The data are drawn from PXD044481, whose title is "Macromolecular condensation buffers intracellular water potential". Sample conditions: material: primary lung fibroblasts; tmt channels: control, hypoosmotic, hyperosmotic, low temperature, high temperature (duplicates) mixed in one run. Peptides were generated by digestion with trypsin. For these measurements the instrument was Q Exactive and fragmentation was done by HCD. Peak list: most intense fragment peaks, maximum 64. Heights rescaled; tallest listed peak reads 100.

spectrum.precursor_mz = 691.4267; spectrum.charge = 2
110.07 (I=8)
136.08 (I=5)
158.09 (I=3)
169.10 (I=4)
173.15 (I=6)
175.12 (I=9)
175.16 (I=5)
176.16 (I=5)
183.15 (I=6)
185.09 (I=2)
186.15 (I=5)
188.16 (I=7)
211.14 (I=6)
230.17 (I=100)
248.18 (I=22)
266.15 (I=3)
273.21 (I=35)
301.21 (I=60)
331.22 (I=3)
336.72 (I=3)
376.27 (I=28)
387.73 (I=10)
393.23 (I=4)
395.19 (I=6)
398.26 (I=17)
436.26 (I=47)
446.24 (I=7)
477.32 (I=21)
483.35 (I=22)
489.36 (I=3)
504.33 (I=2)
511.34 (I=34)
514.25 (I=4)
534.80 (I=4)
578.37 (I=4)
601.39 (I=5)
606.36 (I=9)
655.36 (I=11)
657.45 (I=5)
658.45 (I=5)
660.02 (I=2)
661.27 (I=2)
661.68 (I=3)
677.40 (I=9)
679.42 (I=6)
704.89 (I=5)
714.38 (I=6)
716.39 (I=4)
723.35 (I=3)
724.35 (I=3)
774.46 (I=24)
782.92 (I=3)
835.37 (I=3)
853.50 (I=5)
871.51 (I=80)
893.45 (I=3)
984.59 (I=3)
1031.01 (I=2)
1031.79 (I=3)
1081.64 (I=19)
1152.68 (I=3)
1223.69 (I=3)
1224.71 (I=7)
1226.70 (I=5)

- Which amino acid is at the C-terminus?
  K (lysine).

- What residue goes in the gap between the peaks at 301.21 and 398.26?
  They sit 97.05 apart, and that matches proline (P) (residue mass 97.05).

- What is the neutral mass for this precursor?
  1380.839 Da; that is (m/z − 1.00728) times 2.

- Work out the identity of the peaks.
  230.17 whole tag | 871.51 y6 | 301.21 b1 | 436.26 y6++ | 273.21 a1 | 511.34 b3 | 376.27 y1 | 774.46 y5 | 483.35 a3 | 477.32 y2 | 1081.64 y8 | 398.26 b2 | 387.73 y5++ | 606.36 y3 | 677.40 y4 | 183.15 int(PL-CO) | 211.14 int(PL) | 395.19 int(PPAE) | 853.50 y6-H2O | 169.10 int(PA) | 984.59 y7 | 266.15 int(PPA)

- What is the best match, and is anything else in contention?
  [TMT6plex]-APLPPAETK[TMT6plex] - 99%